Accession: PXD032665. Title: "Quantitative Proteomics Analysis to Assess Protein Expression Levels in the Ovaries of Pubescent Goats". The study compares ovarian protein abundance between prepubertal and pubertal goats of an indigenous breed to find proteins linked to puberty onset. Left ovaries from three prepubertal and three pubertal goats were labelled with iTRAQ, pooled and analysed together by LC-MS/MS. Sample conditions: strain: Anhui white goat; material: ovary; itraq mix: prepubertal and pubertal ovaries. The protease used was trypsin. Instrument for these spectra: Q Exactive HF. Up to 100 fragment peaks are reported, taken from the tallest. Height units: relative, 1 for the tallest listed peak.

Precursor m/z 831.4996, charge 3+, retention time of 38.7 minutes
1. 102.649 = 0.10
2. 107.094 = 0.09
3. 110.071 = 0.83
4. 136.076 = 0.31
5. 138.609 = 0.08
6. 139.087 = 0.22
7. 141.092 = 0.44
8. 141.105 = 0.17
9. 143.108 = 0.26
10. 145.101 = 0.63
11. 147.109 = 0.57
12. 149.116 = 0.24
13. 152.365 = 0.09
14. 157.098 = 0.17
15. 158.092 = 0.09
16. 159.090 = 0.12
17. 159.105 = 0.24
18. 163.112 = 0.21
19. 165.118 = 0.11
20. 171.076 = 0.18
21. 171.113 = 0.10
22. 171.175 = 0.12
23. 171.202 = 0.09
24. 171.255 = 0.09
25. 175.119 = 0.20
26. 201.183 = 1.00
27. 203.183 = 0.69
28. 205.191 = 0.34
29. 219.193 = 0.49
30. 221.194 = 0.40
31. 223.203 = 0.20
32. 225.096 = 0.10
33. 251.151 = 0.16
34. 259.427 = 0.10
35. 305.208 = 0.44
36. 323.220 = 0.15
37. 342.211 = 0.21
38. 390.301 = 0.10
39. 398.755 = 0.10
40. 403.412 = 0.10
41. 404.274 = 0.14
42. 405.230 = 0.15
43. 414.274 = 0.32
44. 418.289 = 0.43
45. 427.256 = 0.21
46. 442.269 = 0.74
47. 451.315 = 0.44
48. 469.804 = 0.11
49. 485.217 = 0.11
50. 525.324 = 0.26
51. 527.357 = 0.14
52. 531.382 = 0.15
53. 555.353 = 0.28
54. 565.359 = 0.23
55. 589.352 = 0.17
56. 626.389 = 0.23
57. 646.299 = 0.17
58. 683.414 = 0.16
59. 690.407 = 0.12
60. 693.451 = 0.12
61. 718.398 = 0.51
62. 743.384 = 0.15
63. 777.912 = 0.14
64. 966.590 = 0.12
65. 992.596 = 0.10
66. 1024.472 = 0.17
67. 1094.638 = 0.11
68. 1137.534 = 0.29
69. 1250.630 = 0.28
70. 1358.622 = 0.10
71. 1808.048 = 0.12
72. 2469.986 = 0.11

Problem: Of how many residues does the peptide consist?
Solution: A total of 15 residues.

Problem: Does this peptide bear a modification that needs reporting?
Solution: Yes. Mods: an iTRAQ 8-plex tag on the N-terminus, an iTRAQ 8-plex tag on K13 and an iTRAQ 8-plex tag on K15.

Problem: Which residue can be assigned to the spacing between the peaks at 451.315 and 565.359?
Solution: Gap of 114.044 observed, consistent with residue mass 114.043 for asparagine (N).

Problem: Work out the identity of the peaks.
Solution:
- y(1), 451.315
- y(2), 565.359
- b(1), 442.269
- b(2), 555.353
- b(3), 626.389
- b(4), 683.414
- b(4)(2+), 342.211
- b(5)(2+), 398.755
- b(6)(2+), 427.256
- b(7), 966.590
- b(8)-H2O(2+), 525.324
- a(1), 414.274
- a(2), 527.357
- imm. H, 110.071
- intact tag, 305.208

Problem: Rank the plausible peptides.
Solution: [+304.2054]-HLAGLGLTEAIDK[+304.2054]NK[+304.2054]
Assignment confidence: 99%
Other contenders: none close

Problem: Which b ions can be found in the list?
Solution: b1, b2, b3, b4, b5, b6 and b7.